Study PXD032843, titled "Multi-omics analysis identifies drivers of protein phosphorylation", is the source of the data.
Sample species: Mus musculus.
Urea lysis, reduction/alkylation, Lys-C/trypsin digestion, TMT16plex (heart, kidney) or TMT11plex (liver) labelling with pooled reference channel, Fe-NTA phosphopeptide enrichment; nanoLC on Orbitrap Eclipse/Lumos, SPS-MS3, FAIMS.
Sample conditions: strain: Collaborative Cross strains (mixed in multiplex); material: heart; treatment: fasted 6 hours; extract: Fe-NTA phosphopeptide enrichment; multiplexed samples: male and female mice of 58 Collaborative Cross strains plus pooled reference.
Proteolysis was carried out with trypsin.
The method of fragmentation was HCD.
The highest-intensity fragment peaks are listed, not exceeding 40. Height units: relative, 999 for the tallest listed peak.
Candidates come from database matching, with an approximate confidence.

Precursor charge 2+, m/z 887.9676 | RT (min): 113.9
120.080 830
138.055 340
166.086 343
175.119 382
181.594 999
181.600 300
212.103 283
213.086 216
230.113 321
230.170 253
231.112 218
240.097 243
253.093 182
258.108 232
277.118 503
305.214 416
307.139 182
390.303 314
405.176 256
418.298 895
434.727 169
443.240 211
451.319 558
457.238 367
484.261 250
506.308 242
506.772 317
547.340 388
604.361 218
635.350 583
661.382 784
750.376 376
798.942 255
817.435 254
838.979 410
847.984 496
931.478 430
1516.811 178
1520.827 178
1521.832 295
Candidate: [+304.2071]-LLS[+79.9663]LVDDEAFIR
Probability correct: 0.90
PTMs: a TMTpro tag on the N-terminus and phosphorylation on S3
Theoretical neutral mass: 1773.9239 Da
Intensity explained: 30%
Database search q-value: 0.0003
Source protein: Glycogen phosphorylase, brain form (Pygb, Q8CI94)
Residues: 522-533
Stretches of unproven order: L2-D6, A9-I11
What each peak is:
m/z 120.080: imm F
m/z 175.119: y1
m/z 305.214: whole tag
m/z 390.303: a1
m/z 418.298: b1
m/z 506.308: y4
m/z 635.350: y5
m/z 750.376: y6
m/z 838.979: precursor-H3PO4^2+